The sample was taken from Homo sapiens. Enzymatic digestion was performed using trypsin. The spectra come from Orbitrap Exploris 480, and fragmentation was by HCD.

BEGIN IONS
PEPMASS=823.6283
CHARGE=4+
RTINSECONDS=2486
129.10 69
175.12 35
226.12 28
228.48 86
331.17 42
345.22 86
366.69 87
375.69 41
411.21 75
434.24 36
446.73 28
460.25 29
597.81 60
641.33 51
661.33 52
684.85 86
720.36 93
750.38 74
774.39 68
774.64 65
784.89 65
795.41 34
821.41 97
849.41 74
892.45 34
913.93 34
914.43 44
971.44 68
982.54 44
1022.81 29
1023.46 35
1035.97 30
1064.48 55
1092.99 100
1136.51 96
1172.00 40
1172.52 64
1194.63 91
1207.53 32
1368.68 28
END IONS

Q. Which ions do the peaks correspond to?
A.
| m/z | ion |
|---|---|
| 1092.99 | y21++ |
| 1136.51 | y22++ |
| 720.36 | b9+ |
| 1194.63 | y11+ |
| 345.22 | y3+ |
| 684.85 | y13++ |
| 849.41 | y16++ |
| 971.44 | y18++ |
| 784.89 | y15++ |
| 597.81 | y11++ |
| 1064.48 | y20++ |
| 641.33 | y12++ |
| 914.43 | y17++ iso1 |
| 982.54 | y9+ |
| 434.24 | internal-PPPAA |
| 175.12 | y1+ |
| 913.93 | y17++ |
| 1207.53 | y24++ |
| 1035.97 | y19++ |
| 460.25 | y4+ |
| 1022.81 | y32+++ |
| 1368.68 | y13+ |
| 226.12 | b3+ |

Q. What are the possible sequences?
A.
* GAPPPAASASAAASGGEDEEEASSPDSGHLKDGIR, probability 0.99

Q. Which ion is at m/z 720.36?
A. m/z 720.36: b9+, the first 9 residues (GAPPPAASA), charge 1+.

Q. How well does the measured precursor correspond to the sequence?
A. The error is -2.5 ppm relative to the theoretical m/z of 823.6304.

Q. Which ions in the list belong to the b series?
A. b3 and b9.

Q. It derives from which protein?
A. Zinc finger protein 367 (ZNF367, Q7RTV3), residues 110 to 144.